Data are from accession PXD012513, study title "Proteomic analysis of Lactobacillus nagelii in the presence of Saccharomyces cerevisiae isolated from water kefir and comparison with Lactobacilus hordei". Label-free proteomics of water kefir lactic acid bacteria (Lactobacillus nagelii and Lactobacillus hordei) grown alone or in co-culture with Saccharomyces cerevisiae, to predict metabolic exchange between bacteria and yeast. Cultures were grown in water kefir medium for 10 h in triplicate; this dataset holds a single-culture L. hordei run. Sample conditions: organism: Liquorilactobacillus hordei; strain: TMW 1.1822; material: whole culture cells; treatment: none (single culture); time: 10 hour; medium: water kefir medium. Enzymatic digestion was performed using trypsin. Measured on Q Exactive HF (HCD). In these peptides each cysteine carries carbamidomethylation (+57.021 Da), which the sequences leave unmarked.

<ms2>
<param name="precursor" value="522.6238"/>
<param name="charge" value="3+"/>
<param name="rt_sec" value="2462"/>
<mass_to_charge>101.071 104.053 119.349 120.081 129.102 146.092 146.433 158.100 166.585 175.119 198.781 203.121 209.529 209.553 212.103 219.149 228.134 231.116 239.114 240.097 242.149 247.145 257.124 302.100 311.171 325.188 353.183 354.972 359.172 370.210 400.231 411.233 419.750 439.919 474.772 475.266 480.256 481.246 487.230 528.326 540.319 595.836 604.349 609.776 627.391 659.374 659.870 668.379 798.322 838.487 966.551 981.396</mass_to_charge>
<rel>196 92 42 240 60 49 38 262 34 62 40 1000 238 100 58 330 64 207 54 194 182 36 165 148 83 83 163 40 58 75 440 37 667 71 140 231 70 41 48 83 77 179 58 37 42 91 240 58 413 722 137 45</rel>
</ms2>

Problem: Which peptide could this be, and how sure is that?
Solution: MVQQLQPNVKPQR 99%

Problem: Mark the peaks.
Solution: imm Q at 101.071 | imm M at 104.053 | y1 at 175.119 | a2 at 203.121 | internal-PN at 212.103 | internal-VQ at 228.134 | b2 at 231.116 | internal-QL at 242.149 | internal-QQ at 257.124 | internal-PNV at 311.171 | b3 at 359.172 | internal-QQL at 370.210 | y3 at 400.231 | y7-NH3^2 at 411.233 | y7^2 at 419.750 | y8-NH3^2 at 475.266 | b4 at 487.230 | y4 at 528.326 | y9^2 at 540.319 | y10-NH3^2 at 595.836 | y10^2 at 604.349 | y5 at 627.391 | y11-NH3^2 at 659.870 | y11^2 at 668.379 | y7 at 838.487 | y8 at 966.551